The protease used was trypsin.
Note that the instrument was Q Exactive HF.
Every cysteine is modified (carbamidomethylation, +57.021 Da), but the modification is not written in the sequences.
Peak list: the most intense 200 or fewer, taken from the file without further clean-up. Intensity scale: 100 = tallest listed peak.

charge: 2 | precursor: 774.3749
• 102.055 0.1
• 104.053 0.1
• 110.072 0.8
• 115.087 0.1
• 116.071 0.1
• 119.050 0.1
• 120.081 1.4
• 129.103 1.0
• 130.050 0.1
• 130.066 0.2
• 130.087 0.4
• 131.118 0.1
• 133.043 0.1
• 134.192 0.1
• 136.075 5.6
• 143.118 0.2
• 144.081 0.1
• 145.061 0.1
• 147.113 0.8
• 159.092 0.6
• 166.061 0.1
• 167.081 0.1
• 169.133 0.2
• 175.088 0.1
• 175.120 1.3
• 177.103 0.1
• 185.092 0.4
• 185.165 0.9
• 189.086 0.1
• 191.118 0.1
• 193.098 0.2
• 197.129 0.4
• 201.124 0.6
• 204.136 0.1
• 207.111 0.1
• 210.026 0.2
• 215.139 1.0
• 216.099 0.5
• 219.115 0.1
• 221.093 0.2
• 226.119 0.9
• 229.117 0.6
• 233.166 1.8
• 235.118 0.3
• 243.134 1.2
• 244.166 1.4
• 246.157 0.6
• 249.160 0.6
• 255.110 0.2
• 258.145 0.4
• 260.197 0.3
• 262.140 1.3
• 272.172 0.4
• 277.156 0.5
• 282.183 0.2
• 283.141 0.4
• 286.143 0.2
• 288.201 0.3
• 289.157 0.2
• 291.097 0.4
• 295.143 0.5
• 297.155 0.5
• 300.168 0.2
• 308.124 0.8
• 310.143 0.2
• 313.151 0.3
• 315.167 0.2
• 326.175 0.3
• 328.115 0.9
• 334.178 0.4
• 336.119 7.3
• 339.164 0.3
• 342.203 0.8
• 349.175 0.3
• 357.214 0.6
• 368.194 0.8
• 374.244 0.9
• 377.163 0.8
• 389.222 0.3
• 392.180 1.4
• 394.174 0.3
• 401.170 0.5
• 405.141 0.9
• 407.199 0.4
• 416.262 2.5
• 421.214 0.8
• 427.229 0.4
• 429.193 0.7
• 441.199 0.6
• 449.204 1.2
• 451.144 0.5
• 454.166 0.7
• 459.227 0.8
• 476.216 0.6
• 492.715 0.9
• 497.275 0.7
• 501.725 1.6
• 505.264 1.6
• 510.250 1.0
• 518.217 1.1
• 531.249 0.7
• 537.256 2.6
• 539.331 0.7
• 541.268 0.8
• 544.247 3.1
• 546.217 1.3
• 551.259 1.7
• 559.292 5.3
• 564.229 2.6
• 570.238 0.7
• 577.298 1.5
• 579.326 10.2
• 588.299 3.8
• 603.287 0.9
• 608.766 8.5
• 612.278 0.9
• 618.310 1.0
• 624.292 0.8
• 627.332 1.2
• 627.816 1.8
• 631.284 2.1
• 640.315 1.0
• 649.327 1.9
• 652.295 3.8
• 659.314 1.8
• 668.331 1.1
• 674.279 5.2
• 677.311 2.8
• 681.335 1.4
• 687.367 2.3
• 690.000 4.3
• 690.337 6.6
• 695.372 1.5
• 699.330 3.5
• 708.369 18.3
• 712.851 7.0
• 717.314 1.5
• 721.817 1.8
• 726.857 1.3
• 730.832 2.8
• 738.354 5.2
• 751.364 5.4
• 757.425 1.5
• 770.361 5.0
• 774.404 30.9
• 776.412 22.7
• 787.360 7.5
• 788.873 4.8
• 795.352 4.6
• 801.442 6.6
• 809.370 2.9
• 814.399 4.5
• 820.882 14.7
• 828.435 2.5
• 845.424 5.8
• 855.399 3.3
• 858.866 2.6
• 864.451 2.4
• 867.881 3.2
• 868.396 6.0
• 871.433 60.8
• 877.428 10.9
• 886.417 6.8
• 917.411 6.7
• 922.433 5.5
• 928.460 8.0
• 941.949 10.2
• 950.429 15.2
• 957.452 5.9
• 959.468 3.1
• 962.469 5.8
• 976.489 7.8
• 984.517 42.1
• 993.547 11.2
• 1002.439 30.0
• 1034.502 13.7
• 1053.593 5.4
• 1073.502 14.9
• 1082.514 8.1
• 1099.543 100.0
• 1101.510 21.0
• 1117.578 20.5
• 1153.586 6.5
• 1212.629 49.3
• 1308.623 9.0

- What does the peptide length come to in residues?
  The peptide is 13 residues long.

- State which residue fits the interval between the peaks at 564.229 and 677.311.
  Spacing 113.082 -> leucine or isoleucine (L/I), residue mass 113.084.

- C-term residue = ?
  That is arginine (R).

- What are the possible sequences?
  DGYLDLYEYGLAR
Confidence in the match: near certain
Lower-ranked matches: none in contention

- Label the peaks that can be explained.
  - imm. E, 102.055
- imm. Y, 136.075
- a2, 145.061
- y1, 175.120
- int GY-28, 193.098
- int LD-28, 201.124
- int GY, 221.093
- int LD, 229.117
- y2, 246.157
- int YL-28, 249.160
- int YL, 277.156
- a3, 308.124
- int GYL, 334.178
- b3, 336.119
- int LDL, 342.203
- int YLD, 392.180
- y4, 416.262
- b4, 449.204
- int YLDL, 505.264
- y9-18^2+, 541.268
- b5-18, 546.217
- b5, 564.229
- y5, 579.326
- b6, 677.311
- y6, 708.369
- y7, 871.433
- y8, 984.517
- y9-17, 1082.514
- y9, 1099.543
- y10, 1212.629

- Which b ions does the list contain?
  b3, b4, b5 and b6.